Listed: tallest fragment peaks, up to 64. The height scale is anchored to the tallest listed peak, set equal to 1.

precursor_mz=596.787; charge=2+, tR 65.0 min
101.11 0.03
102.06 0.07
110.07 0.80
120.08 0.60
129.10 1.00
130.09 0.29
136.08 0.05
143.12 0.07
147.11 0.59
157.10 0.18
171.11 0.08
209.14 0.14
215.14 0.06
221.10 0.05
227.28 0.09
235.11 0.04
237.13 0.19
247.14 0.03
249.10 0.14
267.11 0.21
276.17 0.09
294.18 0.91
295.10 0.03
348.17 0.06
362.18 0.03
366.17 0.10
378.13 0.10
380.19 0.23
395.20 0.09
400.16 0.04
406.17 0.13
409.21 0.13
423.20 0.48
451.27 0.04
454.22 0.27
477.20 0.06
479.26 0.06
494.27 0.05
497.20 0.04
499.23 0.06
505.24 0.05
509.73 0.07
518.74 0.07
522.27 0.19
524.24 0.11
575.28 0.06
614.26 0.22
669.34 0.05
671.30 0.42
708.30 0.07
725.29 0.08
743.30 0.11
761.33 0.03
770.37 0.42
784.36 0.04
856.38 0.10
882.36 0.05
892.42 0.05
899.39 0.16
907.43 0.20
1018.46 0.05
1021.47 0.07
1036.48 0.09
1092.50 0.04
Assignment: [Carbamyl]-IEHVFDDFK (prob. 0.90)
Monoisotopic mass: 1191.5560 Da
Explained intensity: 81%
Cleavages seen: 8 of 8
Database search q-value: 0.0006
Observed mass: 1191.559 Da
Stretches of unproven order: none
Peak labels: K immonium at 101.11; E immonium at 102.06; H immonium at 110.07; F immonium at 120.08; a1 at 129.10; y1-NH3 at 130.09; y1 at 147.11; b1 at 157.10; int(HV-CO) at 209.14; int(HV) at 237.13; int(VF) at 247.14; int(EH-H2O) at 249.10; int(EH) at 267.11; y2-H2O at 276.17; y2 at 294.18; int(EHV-H2O) at 348.17; int(EHV) at 366.17; int(FDD) at 378.13; a3 at 395.20; y3 at 409.21; b3 at 423.20; y7++ at 454.22; int(VFDD) at 477.20; a4 at 494.27; int(HVFD) at 499.23; y8-H2O++ at 509.73; y8++ at 518.74; b4 at 522.27; y4 at 524.24; b5 at 669.34; y5 at 671.30; y6 at 770.37; b6 at 784.36; b7 at 899.39; y7 at 907.43; y8-H2O at 1018.46; y8 at 1036.48

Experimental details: Cleavage enzyme: trypsin. The technique used to fragment the peptides was HCD.